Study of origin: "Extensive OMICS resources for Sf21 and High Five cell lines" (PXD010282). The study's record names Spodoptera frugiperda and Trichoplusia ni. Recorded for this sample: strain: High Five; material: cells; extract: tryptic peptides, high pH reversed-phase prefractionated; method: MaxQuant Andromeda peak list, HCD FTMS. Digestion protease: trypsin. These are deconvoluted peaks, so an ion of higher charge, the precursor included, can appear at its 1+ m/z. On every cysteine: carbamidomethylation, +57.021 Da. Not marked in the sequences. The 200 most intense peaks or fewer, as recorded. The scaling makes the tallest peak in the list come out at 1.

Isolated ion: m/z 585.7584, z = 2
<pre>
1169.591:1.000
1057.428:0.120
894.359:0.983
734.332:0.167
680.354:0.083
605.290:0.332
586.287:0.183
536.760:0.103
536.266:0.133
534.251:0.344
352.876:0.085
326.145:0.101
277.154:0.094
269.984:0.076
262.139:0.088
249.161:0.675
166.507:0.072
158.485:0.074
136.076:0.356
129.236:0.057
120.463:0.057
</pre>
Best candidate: LYCEAGGSADK 99%
Precursor mass error: -0.0 ppm
Backbone bonds with an ion: 6 of 10
Protein's organism: Trichoplusia ni
Precursor neutral mass: 1169.502 Da
Residues whose order the peaks leave open: G6-A9, D10-K11
Identified fragments: 136.076 immonium Y, 249.161 a2, 262.139 y2, 277.154 b2, 534.251 y6, 605.290 y7, 734.332 y8, 894.359 y9, 1057.428 y10